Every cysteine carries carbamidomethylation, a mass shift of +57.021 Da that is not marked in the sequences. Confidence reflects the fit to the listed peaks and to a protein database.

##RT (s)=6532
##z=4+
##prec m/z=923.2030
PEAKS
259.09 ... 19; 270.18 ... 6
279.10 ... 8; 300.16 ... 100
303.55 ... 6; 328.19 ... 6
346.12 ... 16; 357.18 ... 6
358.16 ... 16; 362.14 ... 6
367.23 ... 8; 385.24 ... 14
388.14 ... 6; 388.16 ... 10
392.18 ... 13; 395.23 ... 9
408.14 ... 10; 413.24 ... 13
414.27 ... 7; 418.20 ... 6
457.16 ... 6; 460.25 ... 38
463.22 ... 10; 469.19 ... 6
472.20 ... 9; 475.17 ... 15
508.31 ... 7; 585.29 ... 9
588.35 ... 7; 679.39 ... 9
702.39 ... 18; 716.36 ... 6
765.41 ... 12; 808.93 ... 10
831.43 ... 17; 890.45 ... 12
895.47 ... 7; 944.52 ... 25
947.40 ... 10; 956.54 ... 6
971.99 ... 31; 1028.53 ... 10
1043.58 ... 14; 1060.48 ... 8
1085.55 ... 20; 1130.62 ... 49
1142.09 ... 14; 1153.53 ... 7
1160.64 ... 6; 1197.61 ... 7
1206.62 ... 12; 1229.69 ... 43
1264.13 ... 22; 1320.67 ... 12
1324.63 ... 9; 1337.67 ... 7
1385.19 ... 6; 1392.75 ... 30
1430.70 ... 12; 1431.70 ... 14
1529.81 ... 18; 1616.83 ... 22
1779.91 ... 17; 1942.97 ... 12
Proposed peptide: AIDLYSEEEIDELNIYYSHYVSVLENKPTSR
Reliability: 99%
Molecular formula: C165H249N39O57 | Intensity explained: 78% | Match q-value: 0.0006 | From protein: ATP synthase gamma chain (atpG, Q99SF4) | Location: 156-186 | Organism: Staphylococcus aureus
Matched peaks: y4+ 460.25 | y5+ 588.35 | y6+ 702.39 | y7+ 831.43 | y8+ 944.52 | y9+ 1043.58 | y10+ 1130.62 | y11+ 1229.69 | y12+ 1392.75 | y13+ 1529.81 | y13++ 765.41 | y14+ 1616.83 | y14++ 808.93 | y15+ 1779.91 | y15++ 890.45 | y16+ 1942.97 | y16++ 971.99 | y17++ 1028.53 | y18++ 1085.55 | y19++ 1142.09 | y20++ 1206.62 | y21++ 1264.13 | y22++ 1320.67 | y23++ 1385.19 | b3+ 300.16 | b4+ 413.24 | y20-H2O++ 1197.61 | b4-H2O+ 395.23 | a4+ 385.24 | internal EE 259.09 | internal SEE 346.12 | internal ELN 357.18 | internal EID 358.16 | internal EEE 388.14 | internal YSH 388.16 | internal DLY 392.18 | internal DELN 472.20 | internal SEEE 475.17

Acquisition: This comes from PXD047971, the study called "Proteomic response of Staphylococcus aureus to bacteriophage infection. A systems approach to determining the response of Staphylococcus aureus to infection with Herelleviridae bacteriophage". Sample from Staphylococcus aureus. Conditions of this sample: strain: SA191REV (sequence type 239); material: cells; medium: LB. Cleaved with trypsin. Mass spectrometer used: Q Exactive HF.